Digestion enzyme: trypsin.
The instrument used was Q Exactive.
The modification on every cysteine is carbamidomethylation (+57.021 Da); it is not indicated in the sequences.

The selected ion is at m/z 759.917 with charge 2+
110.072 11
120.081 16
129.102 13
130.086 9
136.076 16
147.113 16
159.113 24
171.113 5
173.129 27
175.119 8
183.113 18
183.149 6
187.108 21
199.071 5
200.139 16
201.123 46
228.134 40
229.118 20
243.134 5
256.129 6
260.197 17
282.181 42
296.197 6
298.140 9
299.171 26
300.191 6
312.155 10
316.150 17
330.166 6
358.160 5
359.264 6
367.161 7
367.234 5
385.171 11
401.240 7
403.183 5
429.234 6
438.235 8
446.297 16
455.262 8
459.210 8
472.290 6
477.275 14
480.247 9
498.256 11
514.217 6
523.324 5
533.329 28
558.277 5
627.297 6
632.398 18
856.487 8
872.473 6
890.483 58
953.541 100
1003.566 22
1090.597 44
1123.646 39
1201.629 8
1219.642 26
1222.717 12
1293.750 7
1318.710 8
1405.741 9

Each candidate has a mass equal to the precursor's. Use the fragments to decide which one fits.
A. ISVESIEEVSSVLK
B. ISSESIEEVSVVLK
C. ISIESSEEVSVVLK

The answer is ISVESIEEVSSVLK, option A. Ion types: b and y; matched: 15 for A, 6 for B and 6 for C.

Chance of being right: 99%
Fragment matches: 129.10 y1-H2O; 130.09 y1-NH3; 147.11 y1; 159.11 internal-SV-CO; 173.13 a2; 183.11 b2-H2O; 187.11 internal-SV; 201.12 b2; 229.12 internal-VE; 243.13 internal-IE; 260.20 y2; 282.18 b3-H2O; 298.14 internal-SVE-H2O; 300.19 b3; 312.16 internal-ESI-H2O; 316.15 internal-SVE; 330.17 internal-ESI; 358.16 internal-EEV; 359.26 y3; 401.24 a4; 403.18 internal-SVES; 429.23 b4; 446.30 y4; 459.21 internal-ESIE; 498.26 b5-H2O; 533.33 y5; 632.40 y6; 872.47 y8-H2O; 890.48 y8; 1003.57 y9; 1090.60 y10; 1201.63 y11-H2O; 1219.64 y11; 1318.71 y12; 1405.74 y13